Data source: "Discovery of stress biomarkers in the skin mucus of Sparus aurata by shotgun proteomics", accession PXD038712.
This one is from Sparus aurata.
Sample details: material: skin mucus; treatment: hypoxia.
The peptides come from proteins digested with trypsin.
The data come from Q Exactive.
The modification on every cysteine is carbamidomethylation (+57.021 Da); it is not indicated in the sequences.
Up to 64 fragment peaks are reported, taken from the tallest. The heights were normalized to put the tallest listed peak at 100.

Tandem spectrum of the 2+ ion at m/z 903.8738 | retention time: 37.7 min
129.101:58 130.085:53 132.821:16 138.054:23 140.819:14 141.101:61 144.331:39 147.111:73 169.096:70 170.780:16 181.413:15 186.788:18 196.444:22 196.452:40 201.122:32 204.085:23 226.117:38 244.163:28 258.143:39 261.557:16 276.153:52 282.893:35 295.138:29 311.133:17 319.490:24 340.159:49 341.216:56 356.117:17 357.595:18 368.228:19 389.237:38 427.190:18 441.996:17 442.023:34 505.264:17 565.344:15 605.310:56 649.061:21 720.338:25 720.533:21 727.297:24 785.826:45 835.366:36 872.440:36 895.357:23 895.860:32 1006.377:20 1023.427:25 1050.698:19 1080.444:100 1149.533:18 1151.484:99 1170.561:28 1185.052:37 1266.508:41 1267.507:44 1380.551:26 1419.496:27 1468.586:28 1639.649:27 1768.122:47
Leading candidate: PAGNSNDAGGMDDTDLEK
ID confidence: high, 99%
Calculated monoisotopic mass: 1805.7374 Da | Precursor mass error: -2.4 ppm
Labelled peaks:
y1-H2O	129.101
y1-NH3	130.085
a2	141.101
y1	147.111
b2	169.096
b3	226.117
y2-H2O	258.143
y2	276.153
b4	340.159
y3	389.237
b5	427.190
y5	605.310
y6	720.338
b8	727.297
y7	835.366
prec-NH3²⁺	895.357
prec-NH3²⁺ M+1	895.860
y9	1023.427
y10	1080.444
y11	1151.484
y12	1266.508
y12 M+1	1267.507
y13	1380.551